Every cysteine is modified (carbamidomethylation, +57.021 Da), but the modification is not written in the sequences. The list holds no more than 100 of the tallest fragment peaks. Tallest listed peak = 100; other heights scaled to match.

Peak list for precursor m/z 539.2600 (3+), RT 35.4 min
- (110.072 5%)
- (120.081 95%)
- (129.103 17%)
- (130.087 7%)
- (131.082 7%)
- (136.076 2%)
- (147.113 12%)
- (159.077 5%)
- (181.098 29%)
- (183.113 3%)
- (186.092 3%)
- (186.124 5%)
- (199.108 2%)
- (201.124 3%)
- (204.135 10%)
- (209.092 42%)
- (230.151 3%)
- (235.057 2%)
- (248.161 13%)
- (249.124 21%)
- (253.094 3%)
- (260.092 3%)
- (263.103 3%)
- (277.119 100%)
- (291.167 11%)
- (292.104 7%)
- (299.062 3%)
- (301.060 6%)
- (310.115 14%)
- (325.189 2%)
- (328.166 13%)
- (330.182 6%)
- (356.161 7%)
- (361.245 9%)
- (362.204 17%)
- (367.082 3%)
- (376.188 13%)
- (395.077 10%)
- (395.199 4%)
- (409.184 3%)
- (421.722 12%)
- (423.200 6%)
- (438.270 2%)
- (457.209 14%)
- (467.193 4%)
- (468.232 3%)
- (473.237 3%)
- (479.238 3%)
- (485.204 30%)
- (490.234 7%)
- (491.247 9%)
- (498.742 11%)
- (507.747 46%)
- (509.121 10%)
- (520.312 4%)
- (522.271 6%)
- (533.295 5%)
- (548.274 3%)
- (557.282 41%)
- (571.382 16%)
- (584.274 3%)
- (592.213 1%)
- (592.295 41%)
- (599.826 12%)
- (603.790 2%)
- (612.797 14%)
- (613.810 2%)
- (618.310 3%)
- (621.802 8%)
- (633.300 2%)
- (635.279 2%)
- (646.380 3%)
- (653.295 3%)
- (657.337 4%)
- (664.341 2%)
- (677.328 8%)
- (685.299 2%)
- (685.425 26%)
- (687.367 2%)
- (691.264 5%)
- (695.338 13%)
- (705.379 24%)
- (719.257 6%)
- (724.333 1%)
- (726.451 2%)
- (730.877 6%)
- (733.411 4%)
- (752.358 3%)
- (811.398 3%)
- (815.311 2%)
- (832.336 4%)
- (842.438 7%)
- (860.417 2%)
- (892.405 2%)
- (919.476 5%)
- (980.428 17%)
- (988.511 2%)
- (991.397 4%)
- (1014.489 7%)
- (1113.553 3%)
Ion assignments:
147.113 → y1
204.135 → y2
291.167 → y3
362.204 → y4
491.247 → y5
592.295 → y6
705.379 → y7
842.438 → y8
421.722 → y8(2+)
479.238 → y9(2+)
1014.489 → y10
507.747 → y10(2+)
1113.553 → y11
557.282 → y11(2+)
621.802 → y12(2+)
695.338 → y13(2+)
129.103 → y1-H2O
130.087 → y1-NH3
186.124 → y2-H2O
473.237 → y5-H2O
687.367 → y7-H2O
498.742 → y10-H2O(2+)
548.274 → y11-H2O(2+)
612.797 → y12-H2O(2+)
209.092 → b2-H2O
356.161 → b3-H2O
485.204 → b4-H2O
584.274 → b5-H2O
199.108 → a2
131.082 → internal-AS-CO
159.077 → internal-AS
249.124 → internal-FE-CO
253.094 → internal-DH
277.119 → internal-FE
310.115 → internal-GDH
376.188 → internal-FEV
409.184 → internal-VGDH
423.200 → internal-GDHL
110.072 → imm. H
120.081 → imm. F
Shortlist:
- EPFEVGDHLTEASGK (99%)
Precursor error: +3.5 ppm; Backbone bonds with an ion: 13 of 14; Protein: Chromodomain-helicase-DNA-binding protein 1-like (CHD1L, Q86WJ1); Location: 334-348

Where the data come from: Material from Homo sapiens was analysed. The peptide ions were fragmented by HCD.